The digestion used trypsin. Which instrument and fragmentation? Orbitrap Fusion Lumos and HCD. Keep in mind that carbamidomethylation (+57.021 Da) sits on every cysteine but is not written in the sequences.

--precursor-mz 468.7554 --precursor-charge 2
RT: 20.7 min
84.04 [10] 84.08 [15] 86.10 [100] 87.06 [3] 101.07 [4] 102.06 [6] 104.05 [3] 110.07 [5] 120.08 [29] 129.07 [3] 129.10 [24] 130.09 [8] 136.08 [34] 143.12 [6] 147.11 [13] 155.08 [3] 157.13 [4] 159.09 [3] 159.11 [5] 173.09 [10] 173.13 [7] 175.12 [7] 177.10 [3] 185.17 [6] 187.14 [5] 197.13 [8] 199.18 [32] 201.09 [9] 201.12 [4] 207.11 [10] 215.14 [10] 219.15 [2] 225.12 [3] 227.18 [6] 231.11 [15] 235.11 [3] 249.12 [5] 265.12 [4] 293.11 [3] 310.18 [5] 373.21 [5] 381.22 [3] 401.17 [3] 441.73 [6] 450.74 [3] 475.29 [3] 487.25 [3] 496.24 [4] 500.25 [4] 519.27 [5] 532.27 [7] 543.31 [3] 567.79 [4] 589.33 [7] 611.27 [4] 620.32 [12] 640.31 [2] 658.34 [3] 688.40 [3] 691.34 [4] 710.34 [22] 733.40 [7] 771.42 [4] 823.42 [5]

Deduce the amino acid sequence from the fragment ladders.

Since the precursor at m/z 468.7554 has charge 2+, its neutral mass is 935.496 Da.

Here is the y series, read from the C-terminus and starting from water plus a proton (19.018):
y1 147.11: +128.09 = K
y2 310.18: +163.07 = Y
y3 381.22: +71.04 = A
y4 496.24: +115.02 = D
y5 611.27: +115.03 = D
y6 710.34: +99.07 = V
y7 823.42: +113.08 = L/I
Gap between the last y ion and the whole peptide (MH+): 113.08 = L/I

Peptide: IIVDDAYK | calculated mass: 935.496 Da. Caveat: nothing in these steps tells L from I.

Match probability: 99%
Interpreted peaks:
- 84.08: imm K-NH3
- 86.10: imm L/I
- 129.10: y1-H2O
- 130.09: y1-NH3
- 136.08: imm Y
- 147.11: y1
- 199.18: a2
- 207.11: AY-CO internal
- 227.18: b2
- 235.11: AY internal
- 310.18: y2
- 381.22: y3
- 401.17: VDDA internal
- 496.24: y4
- 611.27: y5
- 710.34: y6
- 823.42: y7